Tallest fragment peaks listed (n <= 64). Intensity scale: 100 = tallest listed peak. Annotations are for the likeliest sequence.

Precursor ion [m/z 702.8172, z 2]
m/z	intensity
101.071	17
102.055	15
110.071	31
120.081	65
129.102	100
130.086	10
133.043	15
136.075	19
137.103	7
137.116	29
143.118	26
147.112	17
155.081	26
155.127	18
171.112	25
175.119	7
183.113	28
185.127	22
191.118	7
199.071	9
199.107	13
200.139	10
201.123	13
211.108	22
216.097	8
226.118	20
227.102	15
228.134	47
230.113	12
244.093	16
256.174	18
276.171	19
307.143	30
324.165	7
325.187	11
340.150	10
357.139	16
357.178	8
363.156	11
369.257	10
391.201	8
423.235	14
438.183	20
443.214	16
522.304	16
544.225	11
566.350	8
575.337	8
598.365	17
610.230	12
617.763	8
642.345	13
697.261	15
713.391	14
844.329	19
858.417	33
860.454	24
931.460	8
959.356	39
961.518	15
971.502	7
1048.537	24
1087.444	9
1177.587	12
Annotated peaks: 120.081 -> immonium F, 129.102 -> y1-18, 130.086 -> y1-17, 133.043 -> immonium C(cam), 143.118 -> a2, 147.112 -> y1, 171.112 -> b2, 307.143 -> y2, 438.183 -> y3, 544.225 -> y9^2, 610.230 -> y5, 617.763 -> y10^2, 697.261 -> y6, 844.329 -> y7, 959.356 -> y8, 1087.444 -> y9
Best match: VAFKDFSGDMC[+57.0215]K
Confidence: very high, 99%
Mods: carbamidomethylation on C11 | Calculated mass: 1403.6214 Da | Error: -1.1 ppm | Matched intensity: 36% | Source protein: Nucleolar transcription factor 1 (UBTF, P17480) | Residues: 58-69 | Organism: Homo sapiens | Measured neutral mass: 1403.620 Da

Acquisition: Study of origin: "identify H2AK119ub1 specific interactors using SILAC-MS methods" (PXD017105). Sampled organism(s): Homo sapiens. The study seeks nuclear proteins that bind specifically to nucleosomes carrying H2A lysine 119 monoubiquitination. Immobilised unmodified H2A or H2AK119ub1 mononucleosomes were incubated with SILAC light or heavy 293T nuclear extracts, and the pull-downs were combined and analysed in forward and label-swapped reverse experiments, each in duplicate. Sample conditions: strain: HEK293T; material: nuclear extract pull-down; extract: mononucleosome pull-down, in-gel digest; bait: H2AK119ub1 mononucleosome and unmodified H2A mononucleosome mixed. Cleavage enzyme: trypsin. Tandem mass spectra were obtained on Q Exactive by means of HCD fragmentation.